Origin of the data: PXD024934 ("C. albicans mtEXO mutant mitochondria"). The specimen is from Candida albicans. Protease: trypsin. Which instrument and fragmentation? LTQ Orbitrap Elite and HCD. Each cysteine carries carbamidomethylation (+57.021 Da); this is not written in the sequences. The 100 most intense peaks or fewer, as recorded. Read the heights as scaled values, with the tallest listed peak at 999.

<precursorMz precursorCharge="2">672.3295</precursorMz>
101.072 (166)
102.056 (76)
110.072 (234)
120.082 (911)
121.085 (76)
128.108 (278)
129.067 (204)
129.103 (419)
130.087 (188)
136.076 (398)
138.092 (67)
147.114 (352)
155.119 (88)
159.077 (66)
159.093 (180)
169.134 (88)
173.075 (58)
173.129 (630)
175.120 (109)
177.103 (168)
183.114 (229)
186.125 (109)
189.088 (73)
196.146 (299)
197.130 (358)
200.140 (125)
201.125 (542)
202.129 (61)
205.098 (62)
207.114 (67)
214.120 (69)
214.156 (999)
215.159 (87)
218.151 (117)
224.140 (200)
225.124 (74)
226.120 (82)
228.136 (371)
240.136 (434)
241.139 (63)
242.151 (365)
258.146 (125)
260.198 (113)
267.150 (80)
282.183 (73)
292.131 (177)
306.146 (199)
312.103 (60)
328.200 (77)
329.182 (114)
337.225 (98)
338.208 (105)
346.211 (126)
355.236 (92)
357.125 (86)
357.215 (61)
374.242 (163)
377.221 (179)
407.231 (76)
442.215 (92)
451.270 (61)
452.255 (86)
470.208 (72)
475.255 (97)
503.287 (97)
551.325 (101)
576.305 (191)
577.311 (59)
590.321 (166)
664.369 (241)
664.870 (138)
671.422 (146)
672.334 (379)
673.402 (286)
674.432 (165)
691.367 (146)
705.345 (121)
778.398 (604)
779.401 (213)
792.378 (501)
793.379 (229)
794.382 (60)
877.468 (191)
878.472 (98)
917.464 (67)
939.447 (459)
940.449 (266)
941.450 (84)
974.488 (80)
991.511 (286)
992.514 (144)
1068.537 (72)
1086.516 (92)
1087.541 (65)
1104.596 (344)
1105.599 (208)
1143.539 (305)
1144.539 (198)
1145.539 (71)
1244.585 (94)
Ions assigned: 147.114 y_1+, 218.151 y_2+, 346.211 y_3+, 475.255 y_4+, 576.305 y_5+, 705.345 y_6+, 792.378 y_7+, 939.447 y_8+, 1086.516 y_9+, 1143.539 y_10+, 1244.585 y_11+, 201.125 b_2+, 258.146 b_3+, 129.103 y_1-H2O+, 130.087 y_1-NH3+, 200.140 y_2-H2O+, 328.200 y_3-H2O+, 329.182 y_3-NH3+, 183.114 b_2-H2O+, 240.136 b_3-H2O+, 173.129 a_2+, 672.334 p++, 306.146 int. TGF, 101.072 imm(Q), 102.056 imm(E), 120.082 imm(F), 121.085 imm(F) isotope, 202.129 b_2+ isotope, 241.139 b_3-H2O+ isotope, 577.311 y_5+ isotope, 793.379 y_7+ isotope, 794.382 y_7+ 2nd isotope, 940.449 y_8+ isotope, 941.450 y_8+ 2nd isotope, 1144.539 y_10+ isotope, 1145.539 y_10+ 2nd isotope
Candidates, best first:
#1 VTGFFSETEQAK - near certain
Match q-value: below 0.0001
Measured neutral mass: 1342.644 Da
Order taken from the database: none